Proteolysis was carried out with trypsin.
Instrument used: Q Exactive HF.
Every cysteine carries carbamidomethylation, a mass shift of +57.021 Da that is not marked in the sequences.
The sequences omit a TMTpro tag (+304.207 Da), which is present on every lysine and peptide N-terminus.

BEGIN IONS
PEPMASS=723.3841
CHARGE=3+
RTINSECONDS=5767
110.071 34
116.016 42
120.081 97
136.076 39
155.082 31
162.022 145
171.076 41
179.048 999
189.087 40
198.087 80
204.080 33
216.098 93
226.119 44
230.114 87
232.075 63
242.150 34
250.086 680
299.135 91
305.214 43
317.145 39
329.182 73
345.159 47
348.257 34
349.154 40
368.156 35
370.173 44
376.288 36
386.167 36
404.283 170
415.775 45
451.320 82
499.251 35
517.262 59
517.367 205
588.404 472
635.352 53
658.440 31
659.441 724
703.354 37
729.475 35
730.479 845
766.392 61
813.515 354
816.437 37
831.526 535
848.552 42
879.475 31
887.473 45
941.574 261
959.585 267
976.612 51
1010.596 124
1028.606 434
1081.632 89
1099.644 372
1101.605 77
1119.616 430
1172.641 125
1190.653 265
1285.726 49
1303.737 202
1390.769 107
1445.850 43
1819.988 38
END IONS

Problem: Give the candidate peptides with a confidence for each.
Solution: VIAAATQCALSTSQLVAC [near certain, 99%]

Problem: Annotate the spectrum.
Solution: 179.05 y1 +C | 250.09 y2 +A | 349.15 y3 +V | 404.28 b1 +V | 517.37 b2 +I | 588.40 b3 +A | 659.44 b4 +A | 730.48 b5 +A | 831.53 b6 +T | 959.59 b7 +Q | 1119.62 b8 +C | 1190.65 b9 +A | 1303.74 b10 +L | 1390.77 b11 +S | 1819.99 b15 | 232.08 y2-H2O | 813.52 b6-H2O | 941.57 b7-H2O | 1101.61 b8-H2O | 1172.64 b9-H2O | 1285.73 b10-H2O | 376.29 a1 | 171.08 internal ST-H2O | 189.09 internal ST | 198.09 internal SQ-H2O | 216.10 internal SQ | 230.11 internal TQ | 242.15 internal QL | 299.14 internal TSQ-H2O | 317.15 internal TSQ | 329.18 internal SQL | 345.16 internal CAL | 305.21 intact tag